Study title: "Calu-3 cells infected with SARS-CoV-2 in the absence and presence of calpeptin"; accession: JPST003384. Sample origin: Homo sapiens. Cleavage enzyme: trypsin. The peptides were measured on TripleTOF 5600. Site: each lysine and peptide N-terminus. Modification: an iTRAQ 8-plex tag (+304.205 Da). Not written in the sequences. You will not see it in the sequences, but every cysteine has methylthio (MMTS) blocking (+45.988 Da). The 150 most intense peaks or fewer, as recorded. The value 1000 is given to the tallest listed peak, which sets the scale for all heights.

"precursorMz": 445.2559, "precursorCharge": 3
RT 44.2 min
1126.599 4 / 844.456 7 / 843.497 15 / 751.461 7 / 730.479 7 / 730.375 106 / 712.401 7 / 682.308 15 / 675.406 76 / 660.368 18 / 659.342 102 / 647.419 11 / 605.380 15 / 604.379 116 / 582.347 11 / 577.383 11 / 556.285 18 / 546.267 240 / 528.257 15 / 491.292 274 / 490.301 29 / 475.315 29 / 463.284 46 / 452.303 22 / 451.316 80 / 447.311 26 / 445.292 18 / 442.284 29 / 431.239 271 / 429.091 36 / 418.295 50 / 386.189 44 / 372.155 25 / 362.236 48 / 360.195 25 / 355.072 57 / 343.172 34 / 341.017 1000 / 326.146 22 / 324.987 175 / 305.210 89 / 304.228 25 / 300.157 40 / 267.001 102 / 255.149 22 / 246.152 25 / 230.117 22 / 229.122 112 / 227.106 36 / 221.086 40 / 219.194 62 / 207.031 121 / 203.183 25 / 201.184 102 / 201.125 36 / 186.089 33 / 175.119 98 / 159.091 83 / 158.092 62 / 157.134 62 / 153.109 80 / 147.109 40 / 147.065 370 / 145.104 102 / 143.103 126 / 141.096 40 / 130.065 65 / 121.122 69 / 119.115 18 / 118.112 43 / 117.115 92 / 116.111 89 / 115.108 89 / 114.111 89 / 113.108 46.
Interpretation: WLAIDANAR
Reliability: 0.99
Next best: none found
Formula: C53[13C]7H96N17[15N]O16; Monoisotopic mass: 1332.7457 Da; Bonds covered: 8 of 8; From protein: Importin subunit beta-1 (KPNB1, Q14974); Position in protein: 80-88; Taxon: Homo sapiens; Neutral mass: 1332.746 Da
Peak annotations:
| m/z | ion |
|---|---|
| 113.108 | reporter ion |
| 114.111 | reporter ion |
| 115.108 | reporter ion |
| 116.111 | reporter ion |
| 117.115 | reporter ion |
| 118.112 | reporter ion |
| 119.115 | reporter ion |
| 121.122 | reporter ion |
| 158.092 | y1-NH3 |
| 159.091 | Imm-W |
| 175.119 | y1 |
| 246.152 | y2 |
| 305.210 | cleaved tag |
| 343.172 | y3-NH3 |
| 360.195 | y3 |
| 431.239 | y4 |
| 491.292 | b1 |
| 528.257 | y5-H2O |
| 546.267 | y5 |
| 604.379 | b2 |
| 605.380 | b2 M+1 |
| 647.419 | a3 |
| 659.342 | y6 |
| 675.406 | b3 |
| 730.375 | y7 |